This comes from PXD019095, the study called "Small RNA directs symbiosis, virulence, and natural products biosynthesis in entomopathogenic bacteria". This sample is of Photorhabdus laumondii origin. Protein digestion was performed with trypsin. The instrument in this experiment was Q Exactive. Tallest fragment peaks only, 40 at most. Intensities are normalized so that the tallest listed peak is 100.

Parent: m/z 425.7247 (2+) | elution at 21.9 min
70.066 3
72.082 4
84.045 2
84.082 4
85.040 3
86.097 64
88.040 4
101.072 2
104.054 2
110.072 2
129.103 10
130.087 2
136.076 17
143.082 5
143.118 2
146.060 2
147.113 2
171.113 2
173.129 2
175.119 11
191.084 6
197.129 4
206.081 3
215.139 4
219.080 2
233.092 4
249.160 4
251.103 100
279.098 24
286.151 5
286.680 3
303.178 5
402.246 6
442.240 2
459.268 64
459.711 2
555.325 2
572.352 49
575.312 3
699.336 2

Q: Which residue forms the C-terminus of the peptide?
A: R = arginine.

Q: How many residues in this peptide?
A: Its length is 7 residues.

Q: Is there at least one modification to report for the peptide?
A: Negative.

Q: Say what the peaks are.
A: 175.119 -> y1 | 303.178 -> y2 | 402.246 -> y3 | 459.268 -> y4 | 572.352 -> y5 | 286.680 -> y5^2 | 279.098 -> b2 | 286.151 -> y2-NH3 | 442.240 -> y4-NH3 | 555.325 -> y5-NH3 | 88.040 -> a1 | 251.103 -> a2 | 143.118 -> internal-LG-CO | 171.113 -> internal-LG | 72.082 -> imm. V | 84.045 -> imm. Q-NH3 | 86.097 -> imm. L/I | 101.072 -> imm. Q | 136.076 -> imm. Y

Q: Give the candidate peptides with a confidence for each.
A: DYLGVQR (0.99)